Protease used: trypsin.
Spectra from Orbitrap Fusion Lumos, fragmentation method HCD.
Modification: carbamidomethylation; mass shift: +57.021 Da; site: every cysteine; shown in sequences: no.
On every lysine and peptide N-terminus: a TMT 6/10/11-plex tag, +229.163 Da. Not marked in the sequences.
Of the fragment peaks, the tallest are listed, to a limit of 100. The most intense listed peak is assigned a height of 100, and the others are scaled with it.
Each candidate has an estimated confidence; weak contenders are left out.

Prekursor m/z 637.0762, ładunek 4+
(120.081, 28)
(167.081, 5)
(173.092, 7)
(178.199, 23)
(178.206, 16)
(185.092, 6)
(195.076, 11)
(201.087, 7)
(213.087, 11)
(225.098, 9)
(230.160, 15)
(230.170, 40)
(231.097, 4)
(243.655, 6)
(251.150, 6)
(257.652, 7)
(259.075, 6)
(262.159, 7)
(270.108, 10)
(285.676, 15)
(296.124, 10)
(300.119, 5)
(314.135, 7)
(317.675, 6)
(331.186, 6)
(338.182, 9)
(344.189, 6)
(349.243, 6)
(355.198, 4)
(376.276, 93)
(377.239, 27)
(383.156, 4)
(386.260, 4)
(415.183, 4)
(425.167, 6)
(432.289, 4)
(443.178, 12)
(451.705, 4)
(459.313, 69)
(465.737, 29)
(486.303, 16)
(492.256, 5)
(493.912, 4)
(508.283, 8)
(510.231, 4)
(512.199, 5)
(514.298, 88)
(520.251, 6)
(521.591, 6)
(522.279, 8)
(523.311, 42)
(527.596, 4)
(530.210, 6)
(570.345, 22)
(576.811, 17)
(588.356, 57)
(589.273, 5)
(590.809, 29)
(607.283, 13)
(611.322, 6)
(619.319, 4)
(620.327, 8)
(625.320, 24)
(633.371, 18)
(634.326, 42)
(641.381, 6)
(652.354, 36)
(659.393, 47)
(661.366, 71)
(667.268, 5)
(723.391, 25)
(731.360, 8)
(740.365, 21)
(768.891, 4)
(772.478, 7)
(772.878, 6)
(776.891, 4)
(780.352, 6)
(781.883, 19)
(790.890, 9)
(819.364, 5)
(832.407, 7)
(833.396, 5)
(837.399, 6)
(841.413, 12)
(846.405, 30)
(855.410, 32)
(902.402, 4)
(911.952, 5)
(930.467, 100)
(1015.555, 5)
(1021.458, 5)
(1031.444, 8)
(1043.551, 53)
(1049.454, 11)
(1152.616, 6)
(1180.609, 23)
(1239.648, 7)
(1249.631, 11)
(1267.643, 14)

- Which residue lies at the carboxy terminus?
  Lysine, symbol K.

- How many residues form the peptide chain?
  It contains 18 residues.

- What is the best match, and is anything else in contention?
  FHFPGDIHSPDTELAEM[+15.9949]K
Reliability: 99%
Other contenders: -

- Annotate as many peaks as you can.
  {"immonium F": 120.081, "internal SP-H2O": 167.081, "internal AE-CO": 173.092, "internal SP": 185.092, "internal AE": 201.087, "internal PD": 213.087, "internal HS": 225.098, "y2-CH4SO++": 230.160, "whole tag": 230.170, "internal TE": 231.097, "internal IH": 251.150, "b2++": 257.652, "y2++": 262.159, "internal PGD": 270.108, "internal PDT-H2O": 296.124, "internal SPD": 300.119, "internal PDT": 314.135, "y3-H2O++": 317.675, "b3++": 331.186, "internal IHS": 338.182, "a1": 349.243, "y1": 376.276, "b1": 377.239, "internal PDTE": 443.178, "y2-CH4SO": 459.313, "b6++": 465.737, "a2": 486.303, "b11+++": 493.912, "b2": 514.298, "internal PGDIH": 520.251, "b7++": 522.279, "y2": 523.311, "b12+++": 527.596, "y3-CH4SO": 588.356, "b8++": 590.809, "internal PGDIHS": 607.283, "b9-H2O++": 625.320, "a3": 633.371, "b9++": 634.326, "y3": 652.354, "y4-CH4SO": 659.393, "b3": 661.366, "y4": 723.391, "b11-H2O++": 731.360, "b11++": 740.365, "y5-CH4SO": 772.478, "b12-H2O++": 781.883, "b12++": 790.890, "b13-H2O++": 846.405, "b13++": 855.410, "b14++": 911.952, "b6": 930.467, "a7": 1015.555, "b7": 1043.551, "a8": 1152.616, "b8": 1180.609, "a9": 1239.648, "b9-H2O": 1249.631, "b9": 1267.643}

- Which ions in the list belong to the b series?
  b1, b2, b3, b6, b7, b8, b9, b11, b12, b13 and b14.

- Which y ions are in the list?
  y1, y2, y3 and y4.

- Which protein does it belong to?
  Solute carrier organic anion transporter family member 1A1 (Slco1a1, Q9QXZ6), residues 626 to 643.

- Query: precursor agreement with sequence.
  +1.3 ppm, based on a calculated m/z of 637.0754.